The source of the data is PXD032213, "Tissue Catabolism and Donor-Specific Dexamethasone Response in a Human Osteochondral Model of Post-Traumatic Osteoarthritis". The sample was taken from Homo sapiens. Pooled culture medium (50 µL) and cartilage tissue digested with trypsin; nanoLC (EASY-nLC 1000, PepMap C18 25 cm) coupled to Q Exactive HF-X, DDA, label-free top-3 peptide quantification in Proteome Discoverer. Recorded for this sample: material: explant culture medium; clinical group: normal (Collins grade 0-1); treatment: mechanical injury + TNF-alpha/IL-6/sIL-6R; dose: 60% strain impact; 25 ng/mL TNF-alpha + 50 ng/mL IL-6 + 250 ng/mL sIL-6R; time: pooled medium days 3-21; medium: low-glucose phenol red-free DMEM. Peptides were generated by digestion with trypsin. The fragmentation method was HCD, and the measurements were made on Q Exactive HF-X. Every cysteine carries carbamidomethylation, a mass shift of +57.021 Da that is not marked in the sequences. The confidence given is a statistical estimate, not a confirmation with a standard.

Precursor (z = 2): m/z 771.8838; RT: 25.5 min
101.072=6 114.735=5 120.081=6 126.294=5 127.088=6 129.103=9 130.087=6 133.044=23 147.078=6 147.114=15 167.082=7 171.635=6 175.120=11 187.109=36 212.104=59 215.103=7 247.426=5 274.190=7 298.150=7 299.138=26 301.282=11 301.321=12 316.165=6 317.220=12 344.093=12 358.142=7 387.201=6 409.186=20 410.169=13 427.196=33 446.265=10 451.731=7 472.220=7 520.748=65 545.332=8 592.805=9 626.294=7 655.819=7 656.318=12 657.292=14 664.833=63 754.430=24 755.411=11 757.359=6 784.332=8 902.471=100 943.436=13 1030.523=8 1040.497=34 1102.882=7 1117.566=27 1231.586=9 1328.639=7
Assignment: DVPNSQPEMVEAVK - 99%
Chemical formula: C65H107N17O24S
Calculated monoisotopic mass: 1541.7396 Da
Share of listed intensity explained: 50%
Cleavages seen: 9 of 13
Organism: Homo sapiens
Residues whose order the peaks leave open: D1-V2, P7-M9, A12-V13
Peak labels: 101.072 immonium Q | 129.103 y1-H2O | 130.087 y1-NH3 | 147.114 y1 | 187.109 a2 | 215.103 b2 | 299.138 internal PNS | 317.220 y3 | 358.142 internal PEM | 427.196 internal PNSQ | 446.265 y4 | 451.731 y8++ | 545.332 y5 | 655.819 y12-H2O++ | 656.318 y12-NH3++ | 657.292 internal PEMVEA | 664.833 y12++ | 902.471 y8 | 1030.523 y9 | 1117.566 y10 | 1231.586 y11 | 1328.639 y12